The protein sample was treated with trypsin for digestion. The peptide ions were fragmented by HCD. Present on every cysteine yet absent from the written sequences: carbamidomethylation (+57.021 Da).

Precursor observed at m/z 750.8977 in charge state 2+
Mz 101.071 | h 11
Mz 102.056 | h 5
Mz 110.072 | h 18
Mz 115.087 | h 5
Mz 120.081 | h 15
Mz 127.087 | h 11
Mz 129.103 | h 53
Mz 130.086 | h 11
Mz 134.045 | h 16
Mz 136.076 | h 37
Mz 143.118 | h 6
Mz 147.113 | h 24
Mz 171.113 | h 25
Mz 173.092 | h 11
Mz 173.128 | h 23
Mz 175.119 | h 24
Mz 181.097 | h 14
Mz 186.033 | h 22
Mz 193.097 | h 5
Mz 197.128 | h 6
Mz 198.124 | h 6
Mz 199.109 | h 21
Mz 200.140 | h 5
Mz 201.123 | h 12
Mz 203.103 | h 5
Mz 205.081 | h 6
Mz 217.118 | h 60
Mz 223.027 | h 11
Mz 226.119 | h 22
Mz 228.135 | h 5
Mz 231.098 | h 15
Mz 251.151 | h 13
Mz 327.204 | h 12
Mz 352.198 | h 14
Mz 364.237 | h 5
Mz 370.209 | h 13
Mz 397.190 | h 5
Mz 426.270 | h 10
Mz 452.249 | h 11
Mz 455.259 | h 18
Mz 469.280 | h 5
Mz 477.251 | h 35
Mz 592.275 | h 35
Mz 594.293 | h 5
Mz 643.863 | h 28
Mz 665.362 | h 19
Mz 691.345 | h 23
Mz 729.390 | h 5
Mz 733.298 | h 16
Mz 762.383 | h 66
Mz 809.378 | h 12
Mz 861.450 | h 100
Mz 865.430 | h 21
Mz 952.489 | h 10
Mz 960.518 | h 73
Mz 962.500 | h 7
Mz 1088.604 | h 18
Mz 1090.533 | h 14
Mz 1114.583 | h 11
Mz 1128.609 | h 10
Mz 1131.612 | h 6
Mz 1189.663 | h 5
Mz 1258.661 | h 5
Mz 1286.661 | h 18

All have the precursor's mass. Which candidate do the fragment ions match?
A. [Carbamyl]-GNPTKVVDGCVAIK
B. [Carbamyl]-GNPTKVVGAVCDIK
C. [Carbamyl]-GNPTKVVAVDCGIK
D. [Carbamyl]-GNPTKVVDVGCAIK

Option C.

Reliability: 0.99
Annotated peaks:
129.103,y1-H2O
130.086,y1-NH3
147.113,y1
327.204,internal PTK
370.209,b7 2+
426.270,internal PTKV
455.259,b9 2+
477.251,y4
592.275,y5
643.863,y12 2+
691.345,y6
762.383,y7
861.450,y8
960.518,y9
1088.604,y10
1189.663,y11